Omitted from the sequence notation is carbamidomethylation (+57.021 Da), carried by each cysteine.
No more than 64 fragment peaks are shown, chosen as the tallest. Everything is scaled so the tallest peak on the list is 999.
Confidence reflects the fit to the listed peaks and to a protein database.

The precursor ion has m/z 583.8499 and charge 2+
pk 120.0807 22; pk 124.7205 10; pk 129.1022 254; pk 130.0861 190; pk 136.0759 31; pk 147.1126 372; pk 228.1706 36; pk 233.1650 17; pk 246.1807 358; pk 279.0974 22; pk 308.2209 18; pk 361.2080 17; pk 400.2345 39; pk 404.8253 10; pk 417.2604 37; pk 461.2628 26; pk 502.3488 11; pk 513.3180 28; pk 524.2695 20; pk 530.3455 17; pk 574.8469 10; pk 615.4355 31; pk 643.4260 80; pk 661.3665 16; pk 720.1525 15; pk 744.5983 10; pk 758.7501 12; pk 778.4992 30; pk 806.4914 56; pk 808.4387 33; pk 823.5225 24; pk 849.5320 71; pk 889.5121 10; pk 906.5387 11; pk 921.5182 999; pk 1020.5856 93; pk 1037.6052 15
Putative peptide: LFRLIYDVK, very strong
Modified residues: none
Chemical formula: C57H91N13O13
Calculated monoisotopic mass: 1165.6859 Da
Backbone bonds with an ion: 7 of 8
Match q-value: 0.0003
From protein: 40S ribosomal protein S4 (LOC113495374, A0A7E5VNH5)
Position in protein: 98-106
Protein's organism: Trichoplusia ni
Measured neutral mass: 1165.685 Da
Specificity: one end was not made by the enzyme
Residues whose order the peaks leave open: L1-F2
Fragment annotation:
pk 120.0807 22 immonium F; pk 124.7205 10 n/a; pk 129.1022 254 y1-H2O; pk 130.0861 190 y1-NH3; pk 136.0759 31 immonium Y; pk 147.1126 372 y1; pk 228.1706 36 y2-H2O; pk 233.1650 17 a2; pk 246.1807 358 y2; pk 279.0974 22 internal YD; pk 308.2209 18 n/a; pk 361.2080 17 y3; pk 400.2345 39 b3-NH3; pk 404.8253 10 n/a; pk 417.2604 37 b3; pk 461.2628 26 b7²⁺; pk 502.3488 11 a4; pk 513.3180 28 b4-NH3; pk 524.2695 20 y4; pk 530.3455 17 b4; pk 574.8469 10 precursor-H2O²⁺; pk 615.4355 31 a5; pk 643.4260 80 b5; pk 661.3665 16 n/a; pk 720.1525 15 n/a; pk 744.5983 10 n/a; pk 758.7501 12 n/a; pk 778.4992 30 a6; pk 806.4914 56 b6; pk 808.4387 33 n/a; pk 823.5225 24 n/a; pk 849.5320 71 n/a; pk 889.5121 10 y7-NH3; pk 906.5387 11 y7; pk 921.5182 999 b7; pk 1020.5856 93 b8; pk 1037.6052 15 n/a

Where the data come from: Sample species: Trichoplusia ni. Experimental condition: strain: High Five cells; material: purified recombinant human UBR4/KCMF1/CALM1 complex with copurified insect proteins; extract: HisTrap affinity and size-exclusion purification. The digest was prepared with trypsin. Instrument and fragmentation method: Orbitrap Exploris 480, HCD.